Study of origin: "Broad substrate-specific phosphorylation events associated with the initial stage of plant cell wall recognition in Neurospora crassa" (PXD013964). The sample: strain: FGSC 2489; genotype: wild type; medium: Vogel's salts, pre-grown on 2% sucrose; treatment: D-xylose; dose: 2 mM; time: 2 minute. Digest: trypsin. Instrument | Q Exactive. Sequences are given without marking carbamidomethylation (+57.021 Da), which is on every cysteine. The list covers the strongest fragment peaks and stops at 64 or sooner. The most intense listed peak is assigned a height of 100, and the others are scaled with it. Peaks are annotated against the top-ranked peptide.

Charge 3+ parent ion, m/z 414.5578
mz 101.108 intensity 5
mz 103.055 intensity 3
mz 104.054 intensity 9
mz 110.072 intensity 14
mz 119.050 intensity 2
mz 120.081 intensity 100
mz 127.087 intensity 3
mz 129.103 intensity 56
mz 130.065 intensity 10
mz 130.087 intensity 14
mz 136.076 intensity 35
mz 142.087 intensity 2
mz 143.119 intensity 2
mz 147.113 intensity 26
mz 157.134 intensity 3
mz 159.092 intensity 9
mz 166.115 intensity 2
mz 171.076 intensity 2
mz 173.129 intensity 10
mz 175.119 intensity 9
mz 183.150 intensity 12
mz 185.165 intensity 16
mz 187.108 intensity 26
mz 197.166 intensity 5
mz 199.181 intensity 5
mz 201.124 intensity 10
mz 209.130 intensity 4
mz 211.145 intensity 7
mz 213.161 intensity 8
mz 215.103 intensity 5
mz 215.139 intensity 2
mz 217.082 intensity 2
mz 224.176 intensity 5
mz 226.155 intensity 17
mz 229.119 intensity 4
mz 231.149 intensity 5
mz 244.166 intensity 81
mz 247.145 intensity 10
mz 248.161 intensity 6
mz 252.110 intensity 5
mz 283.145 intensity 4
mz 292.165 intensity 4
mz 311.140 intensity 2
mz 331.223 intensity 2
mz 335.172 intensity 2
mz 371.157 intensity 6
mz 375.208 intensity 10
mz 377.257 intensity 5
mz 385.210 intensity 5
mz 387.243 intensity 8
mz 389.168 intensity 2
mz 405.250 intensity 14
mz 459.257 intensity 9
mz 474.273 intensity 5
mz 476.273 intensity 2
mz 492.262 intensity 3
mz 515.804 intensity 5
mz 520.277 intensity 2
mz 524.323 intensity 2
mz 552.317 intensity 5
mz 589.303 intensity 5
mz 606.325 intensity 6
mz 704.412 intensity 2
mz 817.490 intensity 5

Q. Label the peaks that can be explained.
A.
101.11,a1
104.05,immonium M
120.08,immonium F
129.10,y1-H2O
130.09,y1-NH3
136.08,immonium Y
147.11,y1
187.11,int DV-CO
215.10,int DV
217.08,int TD
224.18,b2-H2O
226.16,y2-H2O
244.17,y2
283.15,int YF-CO
311.14,int YF
375.21,y3
377.26,a3
387.24,b3-H2O
405.25,b3
474.27,y4
524.32,a4
552.32,b4
589.30,y5

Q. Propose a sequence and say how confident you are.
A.
- KIYFTDVMPK (prob. 0.99)